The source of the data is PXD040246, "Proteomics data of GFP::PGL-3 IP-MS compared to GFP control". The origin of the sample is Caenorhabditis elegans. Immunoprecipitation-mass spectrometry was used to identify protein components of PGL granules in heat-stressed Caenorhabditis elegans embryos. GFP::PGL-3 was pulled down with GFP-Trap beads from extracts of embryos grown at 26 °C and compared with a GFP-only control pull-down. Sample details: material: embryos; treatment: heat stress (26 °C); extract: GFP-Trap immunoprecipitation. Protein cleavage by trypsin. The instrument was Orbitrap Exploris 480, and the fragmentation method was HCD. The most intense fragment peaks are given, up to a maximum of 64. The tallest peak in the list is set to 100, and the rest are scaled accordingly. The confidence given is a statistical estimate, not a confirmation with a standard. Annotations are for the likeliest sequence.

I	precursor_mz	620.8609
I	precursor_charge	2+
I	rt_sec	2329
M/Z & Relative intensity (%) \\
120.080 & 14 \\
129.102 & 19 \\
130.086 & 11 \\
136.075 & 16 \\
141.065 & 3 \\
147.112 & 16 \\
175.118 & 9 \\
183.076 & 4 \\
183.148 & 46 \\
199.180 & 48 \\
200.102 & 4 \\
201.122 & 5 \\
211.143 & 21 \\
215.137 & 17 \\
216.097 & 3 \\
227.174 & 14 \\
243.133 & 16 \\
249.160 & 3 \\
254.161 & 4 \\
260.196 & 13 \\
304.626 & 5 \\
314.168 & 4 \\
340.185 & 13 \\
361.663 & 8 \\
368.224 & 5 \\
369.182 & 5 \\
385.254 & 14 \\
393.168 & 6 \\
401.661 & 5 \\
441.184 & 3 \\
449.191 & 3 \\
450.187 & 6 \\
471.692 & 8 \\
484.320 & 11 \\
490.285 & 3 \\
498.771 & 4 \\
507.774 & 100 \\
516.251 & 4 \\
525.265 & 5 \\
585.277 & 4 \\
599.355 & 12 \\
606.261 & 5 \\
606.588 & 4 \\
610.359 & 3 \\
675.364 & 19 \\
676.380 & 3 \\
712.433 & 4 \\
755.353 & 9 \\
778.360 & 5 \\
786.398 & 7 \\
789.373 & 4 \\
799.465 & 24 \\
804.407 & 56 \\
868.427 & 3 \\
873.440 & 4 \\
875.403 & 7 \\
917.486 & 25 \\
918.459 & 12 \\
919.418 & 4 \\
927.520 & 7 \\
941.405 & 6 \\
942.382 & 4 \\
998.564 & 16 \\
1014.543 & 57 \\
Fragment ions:
147.11 → y1
260.20 → y2
490.29 → y4
675.36 → y6
804.41 → y7
917.49 → y8
1014.54 → y9
507.77 → y9++
227.17 → b2
129.10 → y1-H2O
130.09 → y1-NH3
786.40 → y7-H2O
498.77 → y9-H2O++
199.18 → a2
183.15 → internal IP-CO
211.14 → internal IP
215.14 → internal LE-CO
243.13 → internal LE
340.19 → internal PLE
525.27 → internal PLEGQ
Leading candidate: LIPLEGQTELK (secure)
Mods: none | Molecular formula: C56H97N13O18 | Calculated monoisotopic mass: 1239.7075 Da | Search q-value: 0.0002 | Protein's organism: Caenorhabditis elegans | Order taken from the database: G6-Q7, T8-E9